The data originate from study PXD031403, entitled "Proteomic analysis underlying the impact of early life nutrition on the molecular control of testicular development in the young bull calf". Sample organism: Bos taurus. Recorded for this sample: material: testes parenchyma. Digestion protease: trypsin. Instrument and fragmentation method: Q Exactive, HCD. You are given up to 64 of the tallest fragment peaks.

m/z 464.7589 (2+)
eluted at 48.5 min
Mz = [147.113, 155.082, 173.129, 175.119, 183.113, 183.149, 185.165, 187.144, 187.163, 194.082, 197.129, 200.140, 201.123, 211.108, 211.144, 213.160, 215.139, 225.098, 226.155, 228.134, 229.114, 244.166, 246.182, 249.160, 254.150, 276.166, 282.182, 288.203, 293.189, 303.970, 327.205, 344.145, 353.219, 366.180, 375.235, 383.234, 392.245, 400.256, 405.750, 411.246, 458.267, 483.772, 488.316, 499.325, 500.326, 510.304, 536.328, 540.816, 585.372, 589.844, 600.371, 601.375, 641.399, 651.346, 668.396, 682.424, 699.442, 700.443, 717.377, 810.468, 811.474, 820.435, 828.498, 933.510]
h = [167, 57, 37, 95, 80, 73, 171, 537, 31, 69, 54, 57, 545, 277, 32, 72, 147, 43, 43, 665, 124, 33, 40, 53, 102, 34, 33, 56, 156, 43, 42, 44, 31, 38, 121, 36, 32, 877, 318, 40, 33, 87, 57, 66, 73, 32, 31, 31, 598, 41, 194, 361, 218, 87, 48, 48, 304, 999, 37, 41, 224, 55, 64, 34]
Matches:
1) DLDPIVTR [very high]
Formula: C40H69N11O14
Intensity explained: 21%
Backbone bonds with an ion: 5 of 7
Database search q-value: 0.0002
Protein: Basement membrane-specific heparan sulfate proteoglycan core protein (LAMA1, F1MEG3)
Observed mass: 927.503 Da
Order not fixed by the main ion series: D1-D3
Ions assigned:
y5 585.37
a2 201.12
b2-H2O 211.11
y5^2 293.19
y3 375.24
y1 175.12
y4 488.32
b3 344.15
y2 276.17
Apparently also in the isolation window: VQVTVPGVK/2 at m/z 463.79, with y1 147.11, b2 228.13, y2 246.18, b3 327.21, y4 400.26, y5 499.33, y6 600.37, y7 699.44